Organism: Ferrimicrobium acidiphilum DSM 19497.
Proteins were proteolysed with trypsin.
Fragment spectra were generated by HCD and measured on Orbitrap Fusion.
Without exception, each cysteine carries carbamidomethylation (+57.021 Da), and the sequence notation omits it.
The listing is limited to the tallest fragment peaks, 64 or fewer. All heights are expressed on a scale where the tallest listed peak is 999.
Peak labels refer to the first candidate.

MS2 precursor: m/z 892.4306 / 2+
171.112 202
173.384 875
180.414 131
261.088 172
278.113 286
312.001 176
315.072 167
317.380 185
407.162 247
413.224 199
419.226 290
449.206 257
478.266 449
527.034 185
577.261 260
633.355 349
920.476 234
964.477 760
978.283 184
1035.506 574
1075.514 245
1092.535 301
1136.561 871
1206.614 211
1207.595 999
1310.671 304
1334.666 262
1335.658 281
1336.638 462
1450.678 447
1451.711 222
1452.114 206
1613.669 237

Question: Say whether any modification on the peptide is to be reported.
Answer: Nope.

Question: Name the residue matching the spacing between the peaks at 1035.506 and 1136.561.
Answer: The separation is 101.055, consistent with threonine (T) at residue mass 101.048.

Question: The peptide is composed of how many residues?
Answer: Residue count: 16.

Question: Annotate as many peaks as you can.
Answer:
| m/z | ion |
|---|---|
| 419.226 | y_4 |
| 633.355 | y_6 |
| 920.476 | y_8 |
| 1035.506 | y_9 |
| 1136.561 | y_10 |
| 1207.595 | y_11 |
| 1336.638 | y_12 |
| 1450.678 | y_13 |
| 171.112 | b_2 |
| 577.261 | b_5 |
| 278.113 | int. YN |

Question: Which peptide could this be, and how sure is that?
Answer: AVYNEATDTWTLNGTK (very high)